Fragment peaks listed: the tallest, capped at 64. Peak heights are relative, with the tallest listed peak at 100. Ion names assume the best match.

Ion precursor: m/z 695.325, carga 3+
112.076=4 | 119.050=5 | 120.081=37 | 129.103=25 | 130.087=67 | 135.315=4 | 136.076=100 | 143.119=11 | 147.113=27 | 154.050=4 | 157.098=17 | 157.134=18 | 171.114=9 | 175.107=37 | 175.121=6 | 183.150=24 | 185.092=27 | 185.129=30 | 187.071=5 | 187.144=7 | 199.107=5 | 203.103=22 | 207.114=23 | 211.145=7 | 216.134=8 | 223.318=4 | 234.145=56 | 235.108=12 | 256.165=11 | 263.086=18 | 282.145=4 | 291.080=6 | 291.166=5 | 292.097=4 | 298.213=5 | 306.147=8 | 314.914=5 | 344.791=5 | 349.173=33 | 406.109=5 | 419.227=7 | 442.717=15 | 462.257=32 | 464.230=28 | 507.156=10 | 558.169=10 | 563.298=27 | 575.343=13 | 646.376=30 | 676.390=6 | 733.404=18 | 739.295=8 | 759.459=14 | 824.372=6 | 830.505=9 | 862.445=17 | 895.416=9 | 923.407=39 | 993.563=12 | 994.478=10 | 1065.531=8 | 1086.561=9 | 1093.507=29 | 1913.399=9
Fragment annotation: 175.121 -> y1+, 464.230 -> y4+, 563.298 -> y5+, 676.390 -> y6+, 733.404 -> y7+, 862.445 -> y8+, 291.080 -> b2+, 406.109 -> b3+, 507.156 -> b4+, 263.086 -> a2+, 120.081 -> imm(F)
Best match: C(+39.99)FDTSM(+15.99)GLTPLEGLVMGTR
Conf.: 75%

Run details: The sample: organism: Treponema sp. T19; material: cell pellet. Proteolysis was carried out with trypsin. The measurements were made on Q Exactive.